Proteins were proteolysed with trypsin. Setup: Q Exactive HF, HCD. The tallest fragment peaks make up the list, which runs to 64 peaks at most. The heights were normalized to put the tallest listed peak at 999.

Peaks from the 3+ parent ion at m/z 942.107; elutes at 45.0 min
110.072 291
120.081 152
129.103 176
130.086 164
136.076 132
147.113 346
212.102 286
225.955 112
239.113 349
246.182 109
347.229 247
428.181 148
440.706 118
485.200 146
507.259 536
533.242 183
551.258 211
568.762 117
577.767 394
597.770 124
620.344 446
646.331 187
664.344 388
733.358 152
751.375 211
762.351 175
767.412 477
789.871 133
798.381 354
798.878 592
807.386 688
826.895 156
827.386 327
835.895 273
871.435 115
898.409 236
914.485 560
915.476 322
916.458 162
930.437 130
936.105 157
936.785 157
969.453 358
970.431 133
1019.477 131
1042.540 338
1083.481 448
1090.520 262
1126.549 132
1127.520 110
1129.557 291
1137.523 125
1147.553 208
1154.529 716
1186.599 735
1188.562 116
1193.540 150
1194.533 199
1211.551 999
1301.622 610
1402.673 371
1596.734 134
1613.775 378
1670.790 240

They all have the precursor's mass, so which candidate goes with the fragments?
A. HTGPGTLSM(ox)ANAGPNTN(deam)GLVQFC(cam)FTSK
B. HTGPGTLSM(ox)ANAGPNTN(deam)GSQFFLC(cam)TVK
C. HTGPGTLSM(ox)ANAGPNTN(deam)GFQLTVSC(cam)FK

Choose B, HTGPGTLSM(ox)ANAGPNTN(deam)GSQFFLC(cam)TVK. The counts of b and y ions that match are 21 for A, 27 for B and 21 for C.

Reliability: very strong, 99%
Interpreted peaks:
- y1, 147.113
- y2, 246.182
- y3, 347.229
- y4, 507.259
- y5, 620.344
- y6, 767.412
- y7, 914.485
- y8, 1042.540
- y10, 1186.599
- y11, 1301.622
- y12, 1402.673
- y14, 1613.775
- y14^2+, 807.386
- y15, 1670.790
- y15^2+, 835.895
- y21^2+, 1137.523
- b2, 239.113
- b6, 551.258
- b7, 664.344
- b8, 751.375
- b9, 898.409
- b10, 969.453
- b11, 1083.481
- b12, 1154.529
- b12^2+, 577.767
- b13, 1211.551
- b16^2+, 762.351
- y1-H2O, 129.103
- y1-NH3, 130.086
- y14-NH3, 1596.734
- y14-H2O^2+, 798.381
- y14-NH3^2+, 798.878
- y15-H2O^2+, 826.895
- y15-NH3^2+, 827.386
- b6-H2O, 533.242
- b7-H2O, 646.331
- b8-H2O, 733.358
- b9-H2O^2+, 440.706
- b12-H2O^2+, 568.762
- b13-CH4SO, 1147.553
- b13-H2O, 1193.540
- b13-NH3, 1194.533
- b13-NH3^2+, 597.770
- precursor-H2O^3+, 936.105
- int(PN), 212.102
- int(PNTN(deam)), 428.181
- int(PNTN(deam)G), 485.200
- imm H, 110.072
- imm F, 120.081